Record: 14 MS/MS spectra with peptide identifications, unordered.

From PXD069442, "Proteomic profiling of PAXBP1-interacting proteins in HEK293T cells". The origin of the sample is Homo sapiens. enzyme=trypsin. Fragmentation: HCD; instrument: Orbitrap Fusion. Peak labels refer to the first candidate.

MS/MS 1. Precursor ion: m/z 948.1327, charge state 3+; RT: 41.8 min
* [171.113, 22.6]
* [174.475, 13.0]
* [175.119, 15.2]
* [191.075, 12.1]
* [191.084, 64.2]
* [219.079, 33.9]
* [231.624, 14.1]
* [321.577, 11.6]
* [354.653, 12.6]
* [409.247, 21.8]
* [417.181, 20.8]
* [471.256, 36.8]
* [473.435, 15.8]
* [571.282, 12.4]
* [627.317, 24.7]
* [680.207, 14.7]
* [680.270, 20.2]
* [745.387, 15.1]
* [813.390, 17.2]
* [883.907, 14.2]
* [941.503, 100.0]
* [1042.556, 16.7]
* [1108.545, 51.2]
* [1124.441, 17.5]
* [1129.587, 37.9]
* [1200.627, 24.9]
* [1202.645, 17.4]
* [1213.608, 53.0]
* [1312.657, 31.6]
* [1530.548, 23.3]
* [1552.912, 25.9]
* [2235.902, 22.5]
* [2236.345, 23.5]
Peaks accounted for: 171.113 internal VA, 175.119 y1+, 191.084 a2+, 219.079 b2+, 409.247 internal PTPI, 417.181 b4+, 471.256 y8++, 627.317 b6+, 745.387 y6+, 941.503 y8+, 1042.556 y9+, 1108.545 y21++, 1129.587 y10+, 1200.627 y11+, 1213.608 y23++, 1312.657 y25++
Top candidate: M[+15.9949]APTPIPTRSPSDSSTASTPVAEQIER
Probability: 90%
Backbone bonds with an ion: 9 of 26

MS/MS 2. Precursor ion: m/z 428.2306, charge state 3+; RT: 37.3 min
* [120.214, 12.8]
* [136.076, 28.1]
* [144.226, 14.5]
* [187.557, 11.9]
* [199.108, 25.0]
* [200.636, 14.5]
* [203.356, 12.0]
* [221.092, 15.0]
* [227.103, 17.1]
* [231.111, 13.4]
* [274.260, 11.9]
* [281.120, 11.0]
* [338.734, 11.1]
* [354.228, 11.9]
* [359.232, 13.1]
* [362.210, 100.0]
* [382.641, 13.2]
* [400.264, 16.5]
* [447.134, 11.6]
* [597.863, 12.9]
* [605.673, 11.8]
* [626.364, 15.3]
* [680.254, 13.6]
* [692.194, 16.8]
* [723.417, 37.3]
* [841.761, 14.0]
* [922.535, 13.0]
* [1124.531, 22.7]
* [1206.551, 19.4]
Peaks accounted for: 136.076 Imm-Y, 199.108 internal PE-CO, 200.636 y3++, 221.092 b2+, 227.103 internal PE, 362.210 y6++, 400.264 y3+, 626.364 y5+, 723.417 y6+
Top candidate: YGIPEPPEPKR
Probability: 90%
Backbone bonds with an ion: 4 of 10

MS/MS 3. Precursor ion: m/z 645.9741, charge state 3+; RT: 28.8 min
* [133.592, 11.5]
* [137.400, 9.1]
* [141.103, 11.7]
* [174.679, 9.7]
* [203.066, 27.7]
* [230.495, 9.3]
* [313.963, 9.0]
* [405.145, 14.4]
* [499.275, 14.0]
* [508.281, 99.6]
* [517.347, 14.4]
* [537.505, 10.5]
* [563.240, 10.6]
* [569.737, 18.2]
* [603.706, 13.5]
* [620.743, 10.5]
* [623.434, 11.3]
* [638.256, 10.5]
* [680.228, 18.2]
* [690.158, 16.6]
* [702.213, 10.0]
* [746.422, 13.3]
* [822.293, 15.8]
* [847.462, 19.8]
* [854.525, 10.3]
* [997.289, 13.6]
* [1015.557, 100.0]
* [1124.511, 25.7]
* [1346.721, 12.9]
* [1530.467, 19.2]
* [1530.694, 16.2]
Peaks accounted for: 203.066 b2+, 405.145 internal M[+15.9949]EQ, 499.275 y9-H2O++, 508.281 y9++, 517.347 y4+, 746.422 y6+, 822.293 b7+, 847.462 y7+, 1015.557 y9+
Top candidate: SDTNM[+15.9949]EQVPATNDTIKR
Probability: 90%
Backbone bonds with an ion: 6 of 16

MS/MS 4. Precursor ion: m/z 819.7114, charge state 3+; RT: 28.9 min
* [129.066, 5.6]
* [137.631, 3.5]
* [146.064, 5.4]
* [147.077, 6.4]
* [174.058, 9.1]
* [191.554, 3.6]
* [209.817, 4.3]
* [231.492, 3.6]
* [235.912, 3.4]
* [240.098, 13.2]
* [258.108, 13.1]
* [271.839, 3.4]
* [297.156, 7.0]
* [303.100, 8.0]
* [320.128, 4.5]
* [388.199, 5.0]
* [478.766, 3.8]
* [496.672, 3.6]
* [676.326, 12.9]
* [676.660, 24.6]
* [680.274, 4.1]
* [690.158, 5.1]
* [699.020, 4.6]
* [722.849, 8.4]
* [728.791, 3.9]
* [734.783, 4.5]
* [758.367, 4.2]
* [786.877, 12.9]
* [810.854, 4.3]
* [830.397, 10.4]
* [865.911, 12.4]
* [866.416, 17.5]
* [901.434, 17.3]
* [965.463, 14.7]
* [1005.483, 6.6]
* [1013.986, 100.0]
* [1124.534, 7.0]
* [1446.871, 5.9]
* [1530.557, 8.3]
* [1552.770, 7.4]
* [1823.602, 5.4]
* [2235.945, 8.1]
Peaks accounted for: 129.066 internal GA, 146.064 a1+, 174.058 b1+, 240.098 internal EQ-H2O, 258.108 internal EQ, 297.156 internal PGAA, 303.100 b2+, 676.326 y23+++, 676.660 y23+++ M+1, 722.849 y15++, 758.367 y16++, 786.877 y17++, 830.397 y18++, 865.911 y19++, 866.416 y19++ M+1, 901.434 y20++, 965.463 y22++, 1013.986 y23++
Top candidate: [+42.0106]-MEQPGAAASGAGGGSEEPGGGRSNKR
Probability: 90%
Backbone bonds with an ion: 10 of 25

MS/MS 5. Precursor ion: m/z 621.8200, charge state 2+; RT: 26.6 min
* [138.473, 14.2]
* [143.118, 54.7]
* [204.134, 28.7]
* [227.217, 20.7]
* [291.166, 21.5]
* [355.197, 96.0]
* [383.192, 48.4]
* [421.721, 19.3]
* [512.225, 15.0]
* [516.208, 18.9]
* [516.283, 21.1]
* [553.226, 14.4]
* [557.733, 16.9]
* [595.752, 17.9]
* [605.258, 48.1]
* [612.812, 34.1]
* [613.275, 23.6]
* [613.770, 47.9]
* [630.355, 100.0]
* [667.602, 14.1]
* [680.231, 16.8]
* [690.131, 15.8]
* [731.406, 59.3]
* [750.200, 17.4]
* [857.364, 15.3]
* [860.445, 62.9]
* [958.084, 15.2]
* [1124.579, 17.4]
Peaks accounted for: 204.134 y2+, 291.166 y3+, 355.197 a4+, 383.192 b4+, 421.721 y8-H2O++, 512.225 b5+, 516.283 y5-NH3+, 612.812 prec-H2O++, 613.275 b6+, 630.355 y6+, 731.406 y7+, 860.445 y8+
Top candidate: [-17.0265]-QTGIETPNKSGK
Probability: 90%
Backbone bonds with an ion: 5 of 11

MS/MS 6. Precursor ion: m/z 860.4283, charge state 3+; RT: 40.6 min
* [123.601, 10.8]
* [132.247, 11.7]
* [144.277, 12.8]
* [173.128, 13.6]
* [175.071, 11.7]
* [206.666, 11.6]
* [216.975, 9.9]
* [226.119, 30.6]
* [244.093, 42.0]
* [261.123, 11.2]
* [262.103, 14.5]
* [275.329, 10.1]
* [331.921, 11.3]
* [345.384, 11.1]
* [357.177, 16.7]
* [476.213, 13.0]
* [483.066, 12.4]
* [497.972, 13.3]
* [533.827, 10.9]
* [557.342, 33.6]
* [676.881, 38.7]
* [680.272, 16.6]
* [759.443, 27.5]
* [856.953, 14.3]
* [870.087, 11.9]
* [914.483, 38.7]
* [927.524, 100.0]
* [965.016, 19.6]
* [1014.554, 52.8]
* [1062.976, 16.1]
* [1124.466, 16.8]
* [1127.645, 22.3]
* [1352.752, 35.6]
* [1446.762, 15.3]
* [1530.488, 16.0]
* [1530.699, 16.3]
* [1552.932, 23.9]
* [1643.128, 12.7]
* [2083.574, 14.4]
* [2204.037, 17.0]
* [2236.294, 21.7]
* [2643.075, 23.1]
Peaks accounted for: 175.071 b2+, 226.119 internal PQ, 244.093 b3-H2O+, 261.123 internal PY, 262.103 b3+, 357.177 b4-H2O+, 476.213 internal TPYN, 557.342 y5+, 676.881 y13++, 759.443 y7+, 856.953 y16-H2O++, 914.483 y17++, 927.524 y9+, 965.016 y18++, 1014.554 y10+, 1127.645 y11+, 1352.752 y13+
Top candidate: SSSLEM[+15.9949]TPYNTPQLSPATTPANKK
Probability: 90%
Backbone bonds with an ion: 10 of 23

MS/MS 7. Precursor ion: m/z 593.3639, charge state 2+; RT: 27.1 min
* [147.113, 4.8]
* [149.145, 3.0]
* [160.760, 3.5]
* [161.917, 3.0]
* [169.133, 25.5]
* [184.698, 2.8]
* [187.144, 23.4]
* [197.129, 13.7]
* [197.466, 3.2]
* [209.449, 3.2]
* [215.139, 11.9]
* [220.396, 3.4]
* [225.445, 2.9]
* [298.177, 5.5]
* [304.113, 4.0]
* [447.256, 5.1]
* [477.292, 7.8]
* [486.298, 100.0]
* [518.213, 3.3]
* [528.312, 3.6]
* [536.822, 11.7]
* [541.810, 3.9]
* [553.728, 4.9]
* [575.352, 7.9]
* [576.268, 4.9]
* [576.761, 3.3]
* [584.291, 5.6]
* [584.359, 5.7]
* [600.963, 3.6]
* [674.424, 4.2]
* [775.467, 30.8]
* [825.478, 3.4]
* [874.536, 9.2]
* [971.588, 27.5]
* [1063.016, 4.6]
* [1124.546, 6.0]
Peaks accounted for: 147.113 y1+, 187.144 a2+, 197.129 b2-H2O+, 215.139 b2+, 298.177 internal TPV, 447.256 y4+, 477.292 y9-H2O++, 486.298 y9++, 528.312 y10-NH3++, 536.822 y10++, 575.352 y5+, 584.359 prec-H2O++, 674.424 y6+, 775.467 y7+, 874.536 y8+, 971.588 y9+
Top candidate: ITPVTVKAQTK
Probability: 99%
Backbone bonds with an ion: 8 of 10

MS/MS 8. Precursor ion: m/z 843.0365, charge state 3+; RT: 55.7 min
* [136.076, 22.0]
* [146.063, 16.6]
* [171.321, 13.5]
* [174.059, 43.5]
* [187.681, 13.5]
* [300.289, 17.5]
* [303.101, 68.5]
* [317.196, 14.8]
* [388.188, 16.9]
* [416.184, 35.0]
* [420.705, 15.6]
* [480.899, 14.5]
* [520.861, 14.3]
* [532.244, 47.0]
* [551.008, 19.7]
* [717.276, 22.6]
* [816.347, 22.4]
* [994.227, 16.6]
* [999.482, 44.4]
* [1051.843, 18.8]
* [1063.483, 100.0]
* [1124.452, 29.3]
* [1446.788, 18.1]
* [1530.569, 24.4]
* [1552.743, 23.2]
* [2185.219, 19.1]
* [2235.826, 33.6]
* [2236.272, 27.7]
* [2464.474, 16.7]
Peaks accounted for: 136.076 Imm-Y, 146.063 a1+, 174.059 b1+, 303.101 b2+, 388.188 a3+, 416.184 b3+, 532.244 y11++, 717.276 b6+, 816.347 b7+, 999.482 y11-CH4SO+, 1063.483 y11+
Top candidate: [+42.0106]-MELEDGVVYQEEPGGSGAVM[+15.9949]SER
Probability: 90%
Backbone bonds with an ion: 6 of 22

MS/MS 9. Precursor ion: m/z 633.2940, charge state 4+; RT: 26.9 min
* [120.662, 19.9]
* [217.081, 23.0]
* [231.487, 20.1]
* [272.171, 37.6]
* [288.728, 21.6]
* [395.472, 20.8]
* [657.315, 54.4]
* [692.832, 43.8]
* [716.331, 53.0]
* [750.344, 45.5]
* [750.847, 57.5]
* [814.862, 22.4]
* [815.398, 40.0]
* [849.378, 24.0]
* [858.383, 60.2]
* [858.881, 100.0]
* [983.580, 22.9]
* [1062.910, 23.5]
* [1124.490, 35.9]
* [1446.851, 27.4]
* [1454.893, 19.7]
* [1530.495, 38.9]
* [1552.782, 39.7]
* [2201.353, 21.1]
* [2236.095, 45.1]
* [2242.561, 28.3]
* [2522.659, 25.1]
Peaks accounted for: 272.171 y2+, 657.315 y13++, 692.832 y14++, 716.331 b7+, 750.344 y15++, 750.847 y15++ M+1, 814.862 y16++, 815.398 b8+, 849.378 y17-H2O++, 858.383 y17++, 858.881 y17++ M+1
Top candidate: SDSRAQAVSEDAGGNEGRAAEAEPR
Probability: 90%
Backbone bonds with an ion: 7 of 24

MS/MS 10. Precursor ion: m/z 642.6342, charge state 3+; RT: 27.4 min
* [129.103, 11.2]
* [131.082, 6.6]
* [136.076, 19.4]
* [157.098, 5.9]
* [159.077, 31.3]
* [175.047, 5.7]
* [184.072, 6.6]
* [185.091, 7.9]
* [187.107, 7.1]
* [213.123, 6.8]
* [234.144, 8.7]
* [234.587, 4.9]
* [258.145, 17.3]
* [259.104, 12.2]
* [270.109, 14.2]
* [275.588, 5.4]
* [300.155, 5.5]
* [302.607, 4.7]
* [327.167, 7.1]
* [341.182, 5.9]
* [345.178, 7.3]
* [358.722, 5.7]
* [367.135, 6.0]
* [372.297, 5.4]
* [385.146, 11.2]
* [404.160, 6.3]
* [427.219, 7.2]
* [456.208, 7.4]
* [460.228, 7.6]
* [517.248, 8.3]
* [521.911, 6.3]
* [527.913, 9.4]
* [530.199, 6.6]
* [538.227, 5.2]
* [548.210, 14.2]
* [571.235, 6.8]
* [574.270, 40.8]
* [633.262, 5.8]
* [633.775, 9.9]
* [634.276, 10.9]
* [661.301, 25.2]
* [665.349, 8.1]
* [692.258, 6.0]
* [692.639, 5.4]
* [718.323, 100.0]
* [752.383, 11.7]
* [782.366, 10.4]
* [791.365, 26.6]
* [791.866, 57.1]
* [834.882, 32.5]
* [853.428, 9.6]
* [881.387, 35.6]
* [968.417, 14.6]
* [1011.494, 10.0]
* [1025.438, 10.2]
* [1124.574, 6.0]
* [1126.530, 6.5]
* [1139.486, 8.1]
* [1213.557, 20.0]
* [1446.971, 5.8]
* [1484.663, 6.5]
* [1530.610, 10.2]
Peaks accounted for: 129.103 y1-H2O+, 131.082 a2+, 159.077 b2+, 234.144 y2+, 258.145 b3+, 270.109 internal PGD, 327.167 b4-H2O+, 341.182 internal GVSP, 345.178 b4+, 427.219 y8++, 456.208 internal PGDVS, 571.235 internal PGDVSD, 665.349 y6+, 752.383 y7+, 782.366 b9-H2O+, 791.365 y16++, 834.882 y17++, 853.428 y8+, 881.387 b19-H2O++, 1011.494 y10+, 1126.530 y11+, 1213.557 y12+, 1484.663 y15+
Top candidate: TGVSPGDVSDSATSDSTKSK
Probability: 99%
Backbone bonds with an ion: 11 of 19

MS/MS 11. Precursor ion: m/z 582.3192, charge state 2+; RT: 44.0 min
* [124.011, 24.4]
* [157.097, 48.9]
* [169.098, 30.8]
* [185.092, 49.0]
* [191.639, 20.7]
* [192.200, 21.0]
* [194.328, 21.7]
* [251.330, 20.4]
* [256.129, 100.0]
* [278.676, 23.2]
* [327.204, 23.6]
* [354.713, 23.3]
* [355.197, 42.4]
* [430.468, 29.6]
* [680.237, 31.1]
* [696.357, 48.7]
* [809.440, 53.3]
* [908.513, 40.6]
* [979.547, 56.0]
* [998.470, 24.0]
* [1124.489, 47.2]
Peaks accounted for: 157.097 a2+, 169.098 internal PA, 185.092 b2+, 256.129 b3+, 327.204 a4+, 355.197 b4+, 696.357 y6+, 809.440 y7+, 908.513 y8+, 979.547 y9+
Top candidate: SPAVITGLYDK
Probability: 90%
Backbone bonds with an ion: 4 of 10

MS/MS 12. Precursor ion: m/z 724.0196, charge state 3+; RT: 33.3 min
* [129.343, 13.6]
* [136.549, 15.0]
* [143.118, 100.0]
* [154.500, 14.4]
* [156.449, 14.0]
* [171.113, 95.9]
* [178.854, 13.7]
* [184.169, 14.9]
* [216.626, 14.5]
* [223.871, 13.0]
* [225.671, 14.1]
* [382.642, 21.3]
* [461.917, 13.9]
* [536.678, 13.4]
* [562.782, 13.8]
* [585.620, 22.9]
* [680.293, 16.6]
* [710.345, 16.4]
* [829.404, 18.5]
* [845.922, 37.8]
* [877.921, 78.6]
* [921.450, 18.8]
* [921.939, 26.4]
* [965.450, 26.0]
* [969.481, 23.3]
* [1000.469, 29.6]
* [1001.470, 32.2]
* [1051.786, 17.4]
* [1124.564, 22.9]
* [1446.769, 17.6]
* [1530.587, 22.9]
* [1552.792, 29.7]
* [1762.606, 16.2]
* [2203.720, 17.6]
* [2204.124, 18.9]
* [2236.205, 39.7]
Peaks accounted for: 143.118 a2+, 171.113 b2+, 710.345 y6+, 829.404 y15++, 845.922 y16-CH4SO++, 877.921 y16++, 921.450 y17++, 1000.469 y19++
Top candidate: AVASSPAATNSEVKM[+15.9949]TSFAER
Probability: 90%
Backbone bonds with an ion: 5 of 20

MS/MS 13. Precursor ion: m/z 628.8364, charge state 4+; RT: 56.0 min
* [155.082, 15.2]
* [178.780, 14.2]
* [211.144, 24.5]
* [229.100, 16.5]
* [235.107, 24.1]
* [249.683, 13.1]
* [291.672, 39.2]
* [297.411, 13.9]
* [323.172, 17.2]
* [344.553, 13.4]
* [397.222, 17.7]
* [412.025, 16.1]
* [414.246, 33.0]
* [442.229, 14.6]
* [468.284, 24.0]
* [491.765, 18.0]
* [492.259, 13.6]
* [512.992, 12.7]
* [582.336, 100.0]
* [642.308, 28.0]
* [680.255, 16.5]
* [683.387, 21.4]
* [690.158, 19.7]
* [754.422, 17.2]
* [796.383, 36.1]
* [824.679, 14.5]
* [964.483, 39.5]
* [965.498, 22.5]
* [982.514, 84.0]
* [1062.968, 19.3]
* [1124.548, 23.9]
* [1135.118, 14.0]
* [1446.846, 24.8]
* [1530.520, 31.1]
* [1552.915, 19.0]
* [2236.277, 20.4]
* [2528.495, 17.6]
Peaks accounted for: 155.082 internal PG, 211.144 internal PL, 229.100 internal PM, 291.672 y6++, 323.172 internal APGP, 397.222 y4-NH3+, 414.246 y4+, 442.229 b4+, 468.284 internal PLVSA, 491.765 y10++, 582.336 y6+, 642.308 b6+, 683.387 y7+, 754.422 y8+, 796.383 b8+, 964.483 b10+, 965.498 y10-NH3+, 982.514 y10+
Top candidate: LAQEEAPGPAPLVSAVPMATPAPAAR
Probability: 90%
Backbone bonds with an ion: 9 of 25

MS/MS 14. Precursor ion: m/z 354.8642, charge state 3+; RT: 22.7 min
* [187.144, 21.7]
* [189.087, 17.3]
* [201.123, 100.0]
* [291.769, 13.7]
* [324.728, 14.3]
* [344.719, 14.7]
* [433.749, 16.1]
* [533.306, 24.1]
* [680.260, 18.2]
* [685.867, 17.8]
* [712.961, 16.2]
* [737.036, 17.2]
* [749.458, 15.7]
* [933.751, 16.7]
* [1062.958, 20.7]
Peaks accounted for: 201.123 b2+, 533.306 y4+
Top candidate: VTLSEKETR
Probability: 90%
Backbone bonds with an ion: 2 of 8